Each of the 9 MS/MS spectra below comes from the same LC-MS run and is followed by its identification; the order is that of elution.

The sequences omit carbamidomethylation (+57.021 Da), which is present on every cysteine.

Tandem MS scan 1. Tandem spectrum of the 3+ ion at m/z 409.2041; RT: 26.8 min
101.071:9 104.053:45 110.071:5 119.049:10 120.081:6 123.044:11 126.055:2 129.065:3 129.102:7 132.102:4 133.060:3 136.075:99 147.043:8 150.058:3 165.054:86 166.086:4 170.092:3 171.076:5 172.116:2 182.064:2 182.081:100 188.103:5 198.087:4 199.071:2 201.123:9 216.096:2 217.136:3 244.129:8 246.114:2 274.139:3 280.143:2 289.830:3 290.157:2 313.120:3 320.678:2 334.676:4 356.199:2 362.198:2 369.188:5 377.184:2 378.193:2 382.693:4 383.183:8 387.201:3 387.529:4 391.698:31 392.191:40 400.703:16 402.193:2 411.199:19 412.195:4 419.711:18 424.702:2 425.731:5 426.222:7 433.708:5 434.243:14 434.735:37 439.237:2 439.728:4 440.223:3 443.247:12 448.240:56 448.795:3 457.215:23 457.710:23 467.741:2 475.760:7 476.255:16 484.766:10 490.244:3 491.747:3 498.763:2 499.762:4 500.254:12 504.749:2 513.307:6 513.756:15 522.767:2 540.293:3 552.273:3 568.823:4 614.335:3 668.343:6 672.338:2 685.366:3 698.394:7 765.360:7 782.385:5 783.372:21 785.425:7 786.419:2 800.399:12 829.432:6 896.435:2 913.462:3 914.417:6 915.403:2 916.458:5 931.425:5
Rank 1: QSGRKGADIMY
Chance of being right: 99%
Alternatives: -
Ions assigned: 182.08 is y1, 136.08 is imm(Y), 448.24 is b9-H2O²⁺, 104.05 is imm(M), 392.19 is b8-NH3²⁺, 391.70 is b8-H2O²⁺, 783.37 is b8-NH3, 400.70 is b8²⁺, 513.76 is b10-H2O²⁺, 800.40 is b8, 101.07 is a1, 668.34 is b7-NH3, 188.10 is a2, 782.39 is b8-H2O, 334.68 is b7-NH3²⁺, 198.09 is b2-H2O, 412.20 is b4-NH3, 313.12 is y2, 129.07 is internal-GA, 614.34 is b6, 540.29 is b5-NH3, 685.37 is b7, 199.07 is b2-NH3, 522.77 is b10²⁺, 216.10 is b2

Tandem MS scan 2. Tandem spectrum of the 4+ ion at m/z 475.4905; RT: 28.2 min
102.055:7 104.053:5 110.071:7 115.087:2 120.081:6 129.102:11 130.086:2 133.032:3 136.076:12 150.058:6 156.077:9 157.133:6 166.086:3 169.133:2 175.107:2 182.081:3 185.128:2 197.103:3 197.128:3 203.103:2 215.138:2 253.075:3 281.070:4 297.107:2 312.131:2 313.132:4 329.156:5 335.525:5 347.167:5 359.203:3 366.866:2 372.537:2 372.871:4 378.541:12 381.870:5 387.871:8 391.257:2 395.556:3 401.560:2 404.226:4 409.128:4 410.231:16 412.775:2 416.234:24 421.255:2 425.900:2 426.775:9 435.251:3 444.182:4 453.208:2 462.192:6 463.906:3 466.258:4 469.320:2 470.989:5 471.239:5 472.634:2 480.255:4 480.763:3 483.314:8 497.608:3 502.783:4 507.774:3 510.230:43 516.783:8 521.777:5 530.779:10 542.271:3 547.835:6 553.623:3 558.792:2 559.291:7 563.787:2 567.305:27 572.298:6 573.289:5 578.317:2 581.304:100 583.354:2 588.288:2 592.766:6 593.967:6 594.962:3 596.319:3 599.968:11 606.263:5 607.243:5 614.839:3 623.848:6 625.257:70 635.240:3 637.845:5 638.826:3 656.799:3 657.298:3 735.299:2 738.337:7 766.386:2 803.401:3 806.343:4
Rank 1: TTRPKREYEIDGRDY
Chance of being right: 99%
Alternatives: -
Ions assigned: 581.30 is b9²⁺, 625.26 is y5, 510.23 is y4, 136.08 is imm(Y), 599.97 is y14³⁺, 516.78 is b8²⁺, 387.87 is b9³⁺, 738.34 is y6, 102.06 is imm(E), 572.30 is b9-H2O²⁺, 573.29 is b14³⁺, 471.24 is precursor-H2O⁴⁺ 13C, 329.16 is internal-DGR, 607.24 is y5-H2O, 637.85 is b10²⁺, 470.99 is precursor-H2O⁴⁺, 313.13 is y5²⁺, 444.18 is internal-DGRD, 359.20 is b3, 182.08 is y1, 435.25 is b7²⁺, 803.40 is internal-PKREYE, 507.77 is b8-H2O²⁺, 463.91 is b11³⁺, 175.11 is a2, 203.10 is b2, 297.11 is y2, 453.21 is y3

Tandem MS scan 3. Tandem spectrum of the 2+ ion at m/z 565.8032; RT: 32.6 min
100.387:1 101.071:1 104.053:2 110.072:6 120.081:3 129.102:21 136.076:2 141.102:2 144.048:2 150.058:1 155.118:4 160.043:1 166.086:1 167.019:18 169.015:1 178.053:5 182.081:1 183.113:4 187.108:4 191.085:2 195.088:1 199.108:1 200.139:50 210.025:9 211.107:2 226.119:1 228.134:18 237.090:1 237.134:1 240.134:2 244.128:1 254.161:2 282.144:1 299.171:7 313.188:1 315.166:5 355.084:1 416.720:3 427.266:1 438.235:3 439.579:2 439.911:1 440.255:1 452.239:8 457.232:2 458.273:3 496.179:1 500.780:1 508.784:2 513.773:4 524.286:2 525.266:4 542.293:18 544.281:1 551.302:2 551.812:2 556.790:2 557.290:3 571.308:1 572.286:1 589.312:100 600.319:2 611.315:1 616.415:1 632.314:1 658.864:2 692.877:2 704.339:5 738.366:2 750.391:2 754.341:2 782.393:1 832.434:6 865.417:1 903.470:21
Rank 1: NIAKDPRVSM
Chance of being right: 99%
Alternatives: -
Ions assigned: 589.31 is y5, 200.14 is a2, 903.47 is y8, 542.29 is b5, 228.13 is b2, 452.24 is y8²⁺, 299.17 is b3, 832.43 is y7, 315.17 is internal-AKD, 704.34 is y6, 525.27 is b5-NH3, 187.11 is internal-VS, 557.29 is precursor-NH3²⁺, 416.72 is y7²⁺, 104.05 is imm(M), 508.78 is y9²⁺, 524.29 is b5-H2O, 254.16 is internal-PR, 211.11 is b2-NH3, 244.13 is internal-KD, 572.29 is y5-NH3, 282.14 is b3-NH3, 237.09 is y2, 150.06 is y1, 427.27 is b4

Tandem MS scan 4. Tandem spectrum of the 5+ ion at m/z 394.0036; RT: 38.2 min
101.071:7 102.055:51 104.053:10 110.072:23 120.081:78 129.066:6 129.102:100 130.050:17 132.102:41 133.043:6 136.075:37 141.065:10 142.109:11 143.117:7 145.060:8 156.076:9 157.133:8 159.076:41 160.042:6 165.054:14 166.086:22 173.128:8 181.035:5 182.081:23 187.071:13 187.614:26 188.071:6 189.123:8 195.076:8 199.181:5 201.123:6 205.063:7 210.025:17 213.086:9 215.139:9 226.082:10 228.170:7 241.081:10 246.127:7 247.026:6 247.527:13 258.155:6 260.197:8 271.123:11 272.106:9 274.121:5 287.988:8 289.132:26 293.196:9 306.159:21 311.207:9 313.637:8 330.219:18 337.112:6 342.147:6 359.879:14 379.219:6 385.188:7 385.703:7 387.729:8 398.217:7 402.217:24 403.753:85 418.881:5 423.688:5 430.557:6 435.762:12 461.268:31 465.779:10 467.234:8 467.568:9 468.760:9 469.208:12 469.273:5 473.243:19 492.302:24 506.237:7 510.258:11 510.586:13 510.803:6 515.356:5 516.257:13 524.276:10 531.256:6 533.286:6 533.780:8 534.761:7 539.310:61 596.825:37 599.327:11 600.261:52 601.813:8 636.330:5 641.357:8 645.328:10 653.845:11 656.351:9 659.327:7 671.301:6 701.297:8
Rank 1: KCLEENN(deam)GVDKRVTRF
Chance of being right: 90%
Alternatives: -
Ions assigned: 403.75 is y6²⁺, 120.08 is imm(F), 539.31 is y9²⁺, 102.06 is imm(E), 596.83 is y10²⁺, 461.27 is y7²⁺, 289.13 is b2, 402.22 is b3, 166.09 is y1, 359.88 is y9³⁺, 653.85 is y11²⁺, 271.12 is b2-H2O, 645.33 is y11-NH3²⁺, 272.11 is b2-NH3, 398.22 is y10³⁺, 385.19 is b3-NH3, 531.26 is b4, 510.80 is y8²⁺, 133.04 is imm(C(cam))

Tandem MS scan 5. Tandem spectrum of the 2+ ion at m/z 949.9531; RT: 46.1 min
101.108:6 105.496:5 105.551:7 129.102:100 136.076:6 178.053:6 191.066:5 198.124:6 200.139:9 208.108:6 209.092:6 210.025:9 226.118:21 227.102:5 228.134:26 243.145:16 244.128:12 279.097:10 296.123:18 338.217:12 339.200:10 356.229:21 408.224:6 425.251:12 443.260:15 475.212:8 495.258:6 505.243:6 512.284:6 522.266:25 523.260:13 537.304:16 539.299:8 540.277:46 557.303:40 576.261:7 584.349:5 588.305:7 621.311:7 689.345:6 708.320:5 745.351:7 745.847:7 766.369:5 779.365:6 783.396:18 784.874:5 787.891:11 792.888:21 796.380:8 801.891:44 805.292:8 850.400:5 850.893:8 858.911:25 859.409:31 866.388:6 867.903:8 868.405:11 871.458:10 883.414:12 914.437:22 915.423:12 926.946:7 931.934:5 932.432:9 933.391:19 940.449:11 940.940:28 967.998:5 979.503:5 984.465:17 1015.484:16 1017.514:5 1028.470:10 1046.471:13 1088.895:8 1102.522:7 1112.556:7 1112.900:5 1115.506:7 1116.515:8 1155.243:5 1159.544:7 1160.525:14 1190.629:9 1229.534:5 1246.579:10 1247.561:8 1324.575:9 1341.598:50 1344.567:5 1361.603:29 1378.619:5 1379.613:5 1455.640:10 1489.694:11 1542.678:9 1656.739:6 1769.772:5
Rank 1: KNLSNPEMTSGSDKINY via the M+1 peak
Chance of being right: 99%
Alternatives: -
Ions assigned: 1341.60 is y12, 540.28 is b5-NH3, 801.89 is b15²⁺, 557.30 is b5, 859.41 is b16²⁺ 13C, 1361.60 is b13, 940.94 is precursor-NH3²⁺, 228.13 is internal-NL, 858.91 is b16²⁺, 914.44 is b8, 226.12 is b2-NH3, 356.23 is b3, 792.89 is b15-H2O²⁺, 296.12 is y2, 783.40 is b7, 984.47 is y9, 243.15 is b2, 537.30 is y4, 1015.48 is b9, 443.26 is b4, 425.25 is b4-H2O, 883.41 is y8, 244.13 is internal-DK, 338.22 is b3-H2O, 1489.69 is b14, 940.45 is precursor-H2O²⁺, 339.20 is b3-NH3, 1246.58 is b12, 1455.64 is y13, 279.10 is y2-NH3, 1324.58 is y12-NH3, 200.14 is internal-NL-CO, 1542.68 is y14, 1116.52 is y10 13C, 796.38 is y7, 539.30 is b5-H2O, 1102.52 is b10, 1115.51 is y10, 1159.54 is b11, 745.85 is b14²⁺ 13C, 745.35 is b14²⁺, 136.08 is imm(Y), 101.11 is a1, 866.39 is y8-NH3, 209.09 is internal-PE-H2O, 779.37 is y7-NH3, 1229.53 is b12-NH3, 850.40 is b16-NH3²⁺, 227.10 is internal-PE, 1344.57 is b13-NH3, 766.37 is b7-NH3

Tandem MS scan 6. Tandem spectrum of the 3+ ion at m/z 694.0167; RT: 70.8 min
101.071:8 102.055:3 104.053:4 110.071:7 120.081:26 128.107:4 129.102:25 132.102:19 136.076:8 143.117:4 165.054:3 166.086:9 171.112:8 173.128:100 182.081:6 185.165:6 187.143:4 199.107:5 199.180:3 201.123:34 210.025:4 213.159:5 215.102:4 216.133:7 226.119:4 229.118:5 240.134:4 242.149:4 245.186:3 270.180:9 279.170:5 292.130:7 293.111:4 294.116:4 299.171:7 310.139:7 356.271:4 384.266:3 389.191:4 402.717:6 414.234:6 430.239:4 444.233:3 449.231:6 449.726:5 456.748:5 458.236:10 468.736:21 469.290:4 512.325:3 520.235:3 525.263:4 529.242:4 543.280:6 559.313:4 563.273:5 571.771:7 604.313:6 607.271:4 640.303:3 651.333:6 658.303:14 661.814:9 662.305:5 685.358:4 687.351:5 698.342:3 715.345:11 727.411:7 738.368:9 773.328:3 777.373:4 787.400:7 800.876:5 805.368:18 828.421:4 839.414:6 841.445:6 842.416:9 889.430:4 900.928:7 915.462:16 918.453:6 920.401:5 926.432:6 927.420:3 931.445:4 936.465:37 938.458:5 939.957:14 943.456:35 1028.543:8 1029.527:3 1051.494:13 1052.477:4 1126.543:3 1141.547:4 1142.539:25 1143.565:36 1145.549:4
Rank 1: SITTRNNQLDPTSKEDFL via the M+1 peak
Chance of being right: 99%
Alternatives: -
Ions assigned: 173.13 is a2, 936.47 is y8, 1143.57 is b10, 201.12 is b2, 120.08 is imm(F), 468.74 is y8²⁺, 132.10 is y1, 915.46 is b8, 658.30 is internal-PTSKED, 939.96 is y16²⁺, 1051.49 is y9, 458.24 is b8²⁺, 738.37 is y6, 101.07 is imm(Q), 1028.54 is b9, 171.11 is internal-PT-CO, 787.40 is b7, 216.13 is internal-SK, 543.28 is internal-PTSKE, 414.23 is internal-PTSK, 839.41 is y7, 449.23 is b8-H2O²⁺, 918.45 is y8-H2O, 651.33 is y5, 199.11 is internal-PT, 279.17 is y2, 229.12 is internal-LD, 449.73 is b8-NH3²⁺, 242.15 is internal-QL, 931.45 is y16-NH3²⁺, 889.43 is y15²⁺, 559.31 is b5, 1126.54 is b10-NH3, 102.06 is imm(E), 520.24 is internal-KEDF

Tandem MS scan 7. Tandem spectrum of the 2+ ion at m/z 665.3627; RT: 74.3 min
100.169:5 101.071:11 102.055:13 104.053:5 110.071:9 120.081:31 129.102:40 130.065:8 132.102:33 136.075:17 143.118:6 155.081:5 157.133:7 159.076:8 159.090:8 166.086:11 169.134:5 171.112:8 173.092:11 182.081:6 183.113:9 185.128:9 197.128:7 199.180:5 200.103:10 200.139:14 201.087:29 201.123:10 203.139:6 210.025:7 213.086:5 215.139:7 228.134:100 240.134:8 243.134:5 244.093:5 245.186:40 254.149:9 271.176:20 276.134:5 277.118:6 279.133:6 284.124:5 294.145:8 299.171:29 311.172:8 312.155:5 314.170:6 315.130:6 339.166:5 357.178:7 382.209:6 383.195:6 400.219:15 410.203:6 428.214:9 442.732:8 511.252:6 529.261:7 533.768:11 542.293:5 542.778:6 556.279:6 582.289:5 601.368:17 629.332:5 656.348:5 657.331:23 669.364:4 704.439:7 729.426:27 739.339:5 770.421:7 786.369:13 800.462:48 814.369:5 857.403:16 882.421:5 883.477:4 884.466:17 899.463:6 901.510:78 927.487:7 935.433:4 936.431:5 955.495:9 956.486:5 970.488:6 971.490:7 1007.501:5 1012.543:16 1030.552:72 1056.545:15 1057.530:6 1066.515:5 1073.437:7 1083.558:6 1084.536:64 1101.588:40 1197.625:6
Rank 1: GGLAETAQRAELL via the M+1 peak
Chance of being right: 99%
Alternatives: -
Ions assigned: 228.13 is b3, 901.51 is y8, 1030.55 is y9, 1084.54 is b11, 800.46 is y7, 1101.59 is y10, 245.19 is y2, 132.10 is y1, 201.09 is internal-AE, 299.17 is b4, 729.43 is y6, 271.18 is a4, 884.47 is b9, 601.37 is y5, 1012.54 is y9-H2O, 400.22 is a5, 1056.55 is a11, 200.14 is a3, 102.06 is imm(E), 533.77 is b11-H2O²⁺, 101.07 is imm(Q), 173.09 is internal-TA, 200.10 is internal-AQ, 955.50 is b10, 185.13 is internal-LA, 428.21 is b5, 442.73 is b9²⁺, 171.11 is internal-GL, 215.14 is internal-EL-CO, 157.13 is internal-LA-CO, 529.26 is b6, 1197.63 is b12, 542.78 is b11²⁺, 143.12 is internal-GL-CO, 410.20 is b5-H2O, 314.17 is internal-LAE, 511.25 is b6-H2O, 155.08 is internal-TA-H2O, 656.35 is precursor-NH3²⁺, 243.13 is internal-EL, 582.29 is b7-H2O, 542.29 is y10-H2O²⁺

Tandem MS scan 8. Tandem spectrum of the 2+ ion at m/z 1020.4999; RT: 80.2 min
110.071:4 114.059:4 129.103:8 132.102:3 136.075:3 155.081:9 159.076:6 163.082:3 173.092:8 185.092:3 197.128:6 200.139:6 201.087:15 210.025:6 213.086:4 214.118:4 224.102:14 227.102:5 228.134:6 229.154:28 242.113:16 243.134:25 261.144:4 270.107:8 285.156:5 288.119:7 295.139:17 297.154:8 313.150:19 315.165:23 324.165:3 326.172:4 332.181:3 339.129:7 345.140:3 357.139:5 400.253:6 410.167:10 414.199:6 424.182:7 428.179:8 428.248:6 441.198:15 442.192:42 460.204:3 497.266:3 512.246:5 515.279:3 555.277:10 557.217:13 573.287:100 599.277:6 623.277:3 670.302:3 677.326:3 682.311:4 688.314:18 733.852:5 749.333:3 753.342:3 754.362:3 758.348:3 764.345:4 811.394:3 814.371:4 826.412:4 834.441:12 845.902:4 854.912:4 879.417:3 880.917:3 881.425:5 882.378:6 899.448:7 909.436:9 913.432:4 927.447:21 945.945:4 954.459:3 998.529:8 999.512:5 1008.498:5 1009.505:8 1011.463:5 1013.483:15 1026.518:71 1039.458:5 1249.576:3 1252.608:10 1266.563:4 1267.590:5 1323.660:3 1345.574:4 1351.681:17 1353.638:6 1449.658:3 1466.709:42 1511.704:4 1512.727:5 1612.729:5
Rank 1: LSNLSSTSHVPEVDPGSAEL via the M+1 peak
Chance of being right: 99%
Alternatives: -
Ions assigned: 573.29 is y6, 1026.52 is b10, 1466.71 is b14, 442.19 is internal-PGSAE, 243.13 is y2-H2O, 315.17 is b3, 927.45 is b9, 313.15 is internal-PGSA, 688.31 is y7, 1351.68 is b13, 242.11 is internal-PGS, 201.09 is internal-AE, 441.20 is internal-PEVD, 1013.48 is y10, 224.10 is internal-PGS-H2O, 555.28 is y6-H2O, 1252.61 is b12, 909.44 is b9-H2O, 155.08 is internal-PG, 297.15 is b3-H2O, 1009.51 is b10-NH3, 998.53 is a10, 173.09 is internal-AE-CO, 270.11 is internal-DPG, 288.12 is internal-SAE, 228.13 is internal-NL, 400.25 is a4, 200.14 is internal-NL-CO, 159.08 is internal-SA, 428.25 is b4, 197.13 is internal-VP, 1008.50 is b10-H2O, 357.14 is internal-DPGS, 881.43 is b18-NH3²⁺, 733.85 is b14²⁺, 227.10 is internal-PE, 261.14 is y2, 213.09 is internal-DP, 326.17 is internal-VPE, 845.90 is b17-NH3²⁺, 945.95 is b19-NH3²⁺, 110.07 is imm(H), 185.09 is internal-DP-CO, 515.28 is b5, 670.30 is y7-H2O, 345.14 is internal-GSAE, 497.27 is b5-H2O, 324.17 is internal-SHV, 132.10 is y1, 954.46 is b19²⁺, 880.92 is b18-H2O²⁺, 332.18 is y3

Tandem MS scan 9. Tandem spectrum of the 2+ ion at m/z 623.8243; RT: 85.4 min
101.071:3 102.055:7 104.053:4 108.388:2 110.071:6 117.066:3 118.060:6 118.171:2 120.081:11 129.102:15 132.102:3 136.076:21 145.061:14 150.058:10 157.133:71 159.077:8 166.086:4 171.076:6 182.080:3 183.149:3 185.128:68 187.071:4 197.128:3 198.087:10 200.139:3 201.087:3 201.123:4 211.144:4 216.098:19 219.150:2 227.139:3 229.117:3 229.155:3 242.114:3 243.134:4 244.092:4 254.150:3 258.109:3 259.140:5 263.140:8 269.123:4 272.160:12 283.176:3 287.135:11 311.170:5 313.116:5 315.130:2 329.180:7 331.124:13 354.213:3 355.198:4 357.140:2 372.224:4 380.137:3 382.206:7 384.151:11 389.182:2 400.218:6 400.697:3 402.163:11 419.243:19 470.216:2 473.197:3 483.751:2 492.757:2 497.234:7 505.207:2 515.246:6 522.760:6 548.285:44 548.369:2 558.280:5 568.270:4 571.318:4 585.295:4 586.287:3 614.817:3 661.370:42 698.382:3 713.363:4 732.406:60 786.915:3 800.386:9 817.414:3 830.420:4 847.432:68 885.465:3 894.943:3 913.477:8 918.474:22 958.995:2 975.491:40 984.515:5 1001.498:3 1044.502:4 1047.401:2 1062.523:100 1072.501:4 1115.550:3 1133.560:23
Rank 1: LASGADAIERIM
Chance of being right: 99%
Alternatives: -
Ions assigned: 1062.52 is y10, 157.13 is a2, 847.43 is y7, 185.13 is b2, 732.41 is y6, 548.29 is y4, 661.37 is y5, 975.49 is y9, 1133.56 is y11, 918.47 is y8, 216.10 is internal-ASG, 419.24 is y3, 145.06 is internal-SG, 331.12 is internal-SGAD, 272.16 is b3, 287.14 is internal-ASGA, 198.09 is internal-ASG-H2O, 150.06 is y1, 263.14 is y2, 159.08 is internal-AS, 102.06 is imm(E), 382.21 is b5-H2O, 329.18 is b4, 497.23 is b6-H2O, 515.25 is b6, 522.76 is y10-H2O²⁺, 400.22 is b5, 984.52 is b10, 558.28 is y11-H2O²⁺, 311.17 is b4-H2O, 372.22 is a5, 244.09 is internal-GAD, 568.27 is b7-H2O, 187.07 is internal-AD, 104.05 is imm(M), 243.13 is internal-IE, 586.29 is b7, 614.82 is precursor-H2O²⁺, 1115.55 is y11-H2O, 258.11 is internal-ADA, 117.07 is internal-SG-CO, 254.15 is b3-H2O, 483.75 is b10-H2O²⁺, 315.13 is internal-GADA, 492.76 is b10²⁺

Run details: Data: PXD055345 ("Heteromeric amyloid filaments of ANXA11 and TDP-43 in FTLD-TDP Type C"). The material is from Homo sapiens. The digest was prepared with chymotrypsin. Instrument = Q Exactive Plus; fragmentation = HCD.